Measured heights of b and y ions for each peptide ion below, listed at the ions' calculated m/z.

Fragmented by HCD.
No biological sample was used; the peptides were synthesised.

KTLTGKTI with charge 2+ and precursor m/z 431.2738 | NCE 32
[132.102,79] "y1";[230.150,32] "b2";[233.150,95] "y2";[343.234,21] "b3";[361.245,26] "y3";[365.727,32] "b7^2+";[418.266,47] "y4";[501.303,100] "b5";[519.314,68] "y5";[629.398,95] "b6";
[632.398,63] "y6";[730.446,16] "b7";[733.445,79] "y7"

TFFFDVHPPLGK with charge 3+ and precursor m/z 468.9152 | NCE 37
[147.113,6] "y1";[204.134,12] "y2";[249.123,10] "b2";[256.166,2] "y5^2+";[317.218,4] "y3";[324.695,3] "y6^2+";[374.229,1] "y7^2+";[414.271,18] "y4";[431.743,2] "y8^2+";[505.277,3] "y9^2+";
[511.324,100] "y5";[648.383,7] "y6";[747.451,3] "y7";[862.478,9] "y8";[1009.547,3] "y9"

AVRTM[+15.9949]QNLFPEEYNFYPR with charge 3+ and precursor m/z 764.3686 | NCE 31
[171.113,3] "b2";[175.119,10] "y1";[272.172,17] "y2";[327.214,3] "b3";[352.181,2] "b6^2+";[409.203,28] "b7^2+";[435.235,12] "y3";[465.745,28] "b8^2+";[539.279,4] "b9^2+";[575.297,6] "b5";
[582.303,10] "y4";[607.777,27] "y9^2+";[652.327,3] "b11^2+";[681.312,3] "y10^2+";[696.346,13] "y5";[703.356,8] "b6";[817.398,33] "b7";[859.410,22] "y6";[930.483,33] "b8";[988.452,24] "y7";
[1077.551,26] "b9";[1117.495,18] "y8";[1214.548,100] "y9";[1361.616,9] "y10"

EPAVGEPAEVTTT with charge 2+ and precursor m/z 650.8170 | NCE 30
[120.066,31] "y1";[221.113,100] "y2";[227.103,6] "b2";[298.140,68] "b3";[322.161,17] "y3";[397.208,70] "b4";[421.229,2] "y4";[454.230,26] "b5";[583.272,95] "b6";[680.325,2] "b7";
[718.362,6] "y7";[751.362,29] "b8";[880.405,75] "b9";[979.473,26] "b10";[1080.521,13] "b11"

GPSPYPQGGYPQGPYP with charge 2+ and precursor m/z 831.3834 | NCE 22
[116.071,30] "y1";[376.187,16] "y3";[433.208,33] "y4";[502.230,69] "b5";[658.320,100] "y6";[727.341,20] "b7";[784.362,9] "b8";[821.383,9] "y7";[841.384,10] "b9";[1004.447,91] "b10";
[1160.537,70] "y11";[1229.559,30] "b12";[1286.580,32] "b13";[1546.696,17] "b15"

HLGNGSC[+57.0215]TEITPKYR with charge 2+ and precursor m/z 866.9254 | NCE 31
[175.119,18] "y1";[251.150,100] "b2";[308.172,5] "b3";[422.215,7] "b4";[563.330,27] "y4";[664.378,17] "y5";[726.299,4] "b7";[741.854,7] "y13^2+";[777.462,12] "y6";[798.396,12] "y14^2+";
[827.346,5] "b8";[956.389,7] "b9";[1007.552,6] "y8";[1167.583,8] "y9";[1170.521,12] "b11";[1254.615,10] "y10";[1311.636,12] "y11";[1425.679,8] "y12";[1482.701,73] "y13";[1595.785,16] "y14"

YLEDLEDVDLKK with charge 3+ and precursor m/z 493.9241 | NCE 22
[147.113,2] "y1";[275.208,1] "y2";[277.155,20] "b2";[301.697,4] "y5^2+";[359.211,3] "y6^2+";[388.292,2] "y3";[406.197,2] "b3";[423.732,2] "y7^2+";[480.274,6] "y8^2+";[503.319,6] "y4";
[521.224,3] "b4";[537.787,11] "y9^2+";[602.309,100] "y10^2+";[634.308,3] "b5";[658.851,34] "y11^2+";[717.414,6] "y6";[846.457,3] "y7";[878.378,2] "b7"

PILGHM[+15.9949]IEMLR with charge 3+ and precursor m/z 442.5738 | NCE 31
[175.119,35] "y1";[211.144,39] "b2";[259.658,46] "b5^2+";[288.203,11] "y2";[333.176,18] "b6^2+";[381.250,8] "b4";[419.243,20] "y3";[473.236,85] "y7^2+";[501.747,64] "y8^2+";[518.309,45] "b5";
[548.286,51] "y4";[558.289,100] "y9^2+";[614.831,56] "y10^2+";[661.370,53] "y5";[808.406,47] "y6";[945.464,5] "y7";[1002.486,13] "y8"

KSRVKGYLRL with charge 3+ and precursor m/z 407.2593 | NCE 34
[288.203,3] "y2";[311.190,1] "y5^2+";[401.287,7] "y3";[471.304,14] "b4";[502.822,4] "y8^2+";[546.338,100] "y9^2+";[564.350,5] "y4";[621.372,18] "y5";[749.467,2] "y6";[848.535,2] "y7"